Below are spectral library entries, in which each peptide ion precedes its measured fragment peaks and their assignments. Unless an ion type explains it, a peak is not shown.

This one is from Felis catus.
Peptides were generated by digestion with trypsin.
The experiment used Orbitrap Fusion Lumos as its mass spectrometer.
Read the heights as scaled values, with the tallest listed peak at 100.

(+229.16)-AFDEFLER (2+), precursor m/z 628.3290
(102.055 | 9) [Imm-E];
(112.086 | 4) [Imm-R-NH3];
(120.080 | 43) [Imm-F];
(158.092 | 8) [y1-NH3];
(175.118 | 86) [y1];
(230.169 | 100) [whole tag];
(301.206 | 14) [b1];
(448.275 | 7) [b2];
(563.301 | 35) [b3];
(675.345 | 12) [y5-H2O];
(692.344 | 38) [b4];
(808.374 | 9) [y6];
(811.419 | 7) [a5];
(839.410 | 36) [b5];
(952.505 | 20) [b6];
(955.446 | 7) [y7];
(1081.529 | 13) [b7]
Certainty: 0.99

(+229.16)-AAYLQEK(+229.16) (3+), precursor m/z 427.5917
(101.071 | 8) [Imm-Q];
(102.055 | 4) [Imm-E];
(136.075 | 13) [Imm-Y];
(230.170 | 25) [whole tag];
(244.157 | 4) [y2-H2O 2+];
(273.212 | 3) [a1];
(301.207 | 18) [b1];
(308.187 | 12) [y3-H2O 2+];
(344.249 | 10) [a2];
(372.244 | 69) [b2];
(376.275 | 47) [y1];
(487.307 | 43) [y2-H2O];
(505.318 | 40) [y2];
(507.312 | 28) [a3];
(535.307 | 100) [b3];
(615.366 | 2) [y3-H2O];
(616.349 | 29) [y3-NH3];
(620.396 | 5) [a4];
(633.376 | 14) [y3];
(648.391 | 16) [b4];
(776.447 | 2) [b5]
Certainty: 0.98